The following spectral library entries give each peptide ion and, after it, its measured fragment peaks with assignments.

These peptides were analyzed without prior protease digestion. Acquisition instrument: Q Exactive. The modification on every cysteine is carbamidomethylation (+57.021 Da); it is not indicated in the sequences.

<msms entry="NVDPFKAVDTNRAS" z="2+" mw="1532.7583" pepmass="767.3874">
<msms>
  <Peak mz="833.4118" intensity="999" ion="y8"/>
  <Peak mz="1205.6316" intensity="757" ion="y11"/>
  <Peak mz="603.3181" intensity="747" ion="y11^2+"/>
  <Peak mz="548.2786" intensity="552" ion="y5"/>
  <Peak mz="762.3735" intensity="522" ion="y7"/>
  <Peak mz="186.1239" intensity="456" ion="a2"/>
  <Peak mz="663.3043" intensity="409" ion="y6"/>
  <Peak mz="961.5068" intensity="321" ion="y9"/>
  <Peak mz="214.1186" intensity="280" ion="b2"/>
  <Peak mz="660.8312" intensity="213" ion="y12^2+"/>
  <Peak mz="373.2237" intensity="211" ion="int PFK"/>
  <Peak mz="758.8696" intensity="201" ion="precursor-NH3^2+"/>
  <Peak mz="1108.5682" intensity="177" ion="y10"/>
  <Peak mz="1320.6566" intensity="177" ion="y12"/>
  <Peak mz="217.1333" intensity="168" ion="int PF-CO"/>
  <Peak mz="245.1288" intensity="160" ion="int PF"/>
  <Peak mz="329.1460" intensity="139" ion="b3"/>
  <Peak mz="203.1026" intensity="102"/>
  <Peak mz="594.3140" intensity="62" ion="y11-H2O^2+"/>
  <Peak mz="555.2944" intensity="60"/>
  <Peak mz="169.0972" intensity="59"/>
  <Peak mz="658.3575" intensity="58" ion="int PFKAVD"/>
  <Peak mz="197.0926" intensity="58" ion="b2-NH3"/>
  <Peak mz="481.2575" intensity="56" ion="y9^2+"/>
  <Peak mz="986.4999" intensity="55" ion="b9"/>
  <Peak mz="679.3461" intensity="54" ion="b12^2+"/>
  <Peak mz="515.2783" intensity="51"/>
  <Peak mz="276.1713" intensity="51" ion="int FK"/>
  <Peak mz="987.6067" intensity="50"/>
  <Peak mz="736.4028" intensity="50"/>
  <Peak mz="833.3371" intensity="47"/>
  <Peak mz="519.2413" intensity="45"/>
  <Peak mz="270.1095" intensity="45"/>
  <Peak mz="444.2599" intensity="43" ion="int PFKA"/>
  <Peak mz="559.2878" intensity="43"/>
  <Peak mz="426.1980" intensity="41" ion="b4"/>
  <Peak mz="279.1343" intensity="40"/>
  <Peak mz="772.3976" intensity="39" ion="b7"/>
  <Peak mz="575.2952" intensity="38"/>
  <Peak mz="447.2313" intensity="38" ion="y4"/>
</msms>
</msms>
Est. probability: 99%

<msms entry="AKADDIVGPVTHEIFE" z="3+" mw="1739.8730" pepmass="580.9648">
<msms>
  <Peak mz="614.3153" intensity="999" ion="b6"/>
  <Peak mz="148.0606" intensity="903" ion="y1"/>
  <Peak mz="295.1293" intensity="865" ion="y2"/>
  <Peak mz="767.8717" intensity="467"/>
  <Peak mz="734.3853" intensity="437"/>
  <Peak mz="621.2982" intensity="418"/>
  <Peak mz="667.3380" intensity="416" ion="b13^2+"/>
  <Peak mz="501.2317" intensity="383" ion="b5"/>
  <Peak mz="564.2780" intensity="375" ion="int PVTHE"/>
  <Peak mz="697.8407" intensity="333"/>
  <Peak mz="627.8315" intensity="308"/>
  <Peak mz="200.1398" intensity="294" ion="b2"/>
  <Peak mz="386.2039" intensity="288" ion="b4"/>
  <Peak mz="677.3622" intensity="282" ion="int PVTHEI"/>
  <Peak mz="368.1576" intensity="281" ion="int THE"/>
  <Peak mz="302.0983" intensity="270" ion="int ADD"/>
  <Peak mz="713.3834" intensity="251" ion="b7"/>
  <Peak mz="758.8639" intensity="242"/>
  <Peak mz="770.4059" intensity="239" ion="b8"/>
  <Peak mz="267.1091" intensity="228" ion="int HE"/>
  <Peak mz="653.3429" intensity="220"/>
  <Peak mz="239.1140" intensity="213" ion="int TH"/>
  <Peak mz="602.8203" intensity="207" ion="b12^2+"/>
  <Peak mz="1134.5428" intensity="205"/>
  <Peak mz="799.8685" intensity="204"/>
  <Peak mz="215.1393" intensity="204"/>
  <Peak mz="415.1823" intensity="201" ion="int ADDI"/>
  <Peak mz="481.2411" intensity="195" ion="int THEI"/>
  <Peak mz="483.2203" intensity="190" ion="b5-H2O"/>
  <Peak mz="169.1339" intensity="180"/>
  <Peak mz="492.2567" intensity="175"/>
  <Peak mz="881.4495" intensity="169"/>
  <Peak mz="546.2686" intensity="164"/>
  <Peak mz="739.3600" intensity="162"/>
  <Peak mz="362.1823" intensity="162"/>
  <Peak mz="1028.5063" intensity="158" ion="y9"/>
  <Peak mz="688.8341" intensity="153"/>
  <Peak mz="613.8358" intensity="151"/>
  <Peak mz="640.3277" intensity="150"/>
  <Peak mz="173.1288" intensity="143"/>
</msms>
</msms>
Est. probability: 99%